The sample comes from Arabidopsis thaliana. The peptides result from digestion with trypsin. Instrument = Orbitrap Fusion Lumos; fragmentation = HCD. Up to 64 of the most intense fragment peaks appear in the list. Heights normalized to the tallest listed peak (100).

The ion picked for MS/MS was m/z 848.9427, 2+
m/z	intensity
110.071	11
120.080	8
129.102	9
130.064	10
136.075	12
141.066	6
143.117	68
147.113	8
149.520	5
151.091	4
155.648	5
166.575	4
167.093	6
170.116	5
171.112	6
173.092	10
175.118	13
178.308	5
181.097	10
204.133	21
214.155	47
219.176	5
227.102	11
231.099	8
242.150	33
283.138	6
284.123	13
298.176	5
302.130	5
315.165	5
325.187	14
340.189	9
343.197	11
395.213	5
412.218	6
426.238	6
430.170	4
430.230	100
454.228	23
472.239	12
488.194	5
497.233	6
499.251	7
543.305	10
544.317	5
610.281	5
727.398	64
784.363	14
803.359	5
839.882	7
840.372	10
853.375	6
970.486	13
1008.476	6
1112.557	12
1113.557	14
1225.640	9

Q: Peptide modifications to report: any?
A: Yes, as follows: carbamidomethylation on the N-terminus.

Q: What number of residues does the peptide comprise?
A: Number of residues: 16.

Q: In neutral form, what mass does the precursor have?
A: That works out to 1695.871 Da: (m/z − 1.00728) × 2.

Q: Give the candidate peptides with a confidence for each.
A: (cam)-LATELGDNVPSLPEGK, 0.85

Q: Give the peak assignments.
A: 129.102 (y1-H2O); 143.117 (a1); 147.113 (y1); 171.112 (b1); 173.092 (AT internal); 204.133 (y2); 214.155 (a2); 227.102 (PE internal); 231.099 (TE internal); 242.150 (b2); 284.123 (PEG internal); 298.176 (PSL internal); 315.165 (y3-H2O); 325.187 (b3-H2O); 340.189 (LPE internal); 343.197 (b3); 412.218 (y4-H2O); 430.230 (y4); 454.228 (b4-H2O); 472.239 (b4); 727.398 (y7); 970.486 (b9); 1112.557 (y11); 1113.557 (y11 M+1); 1225.640 (y12)

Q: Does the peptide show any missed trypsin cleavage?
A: Missed sites: 0.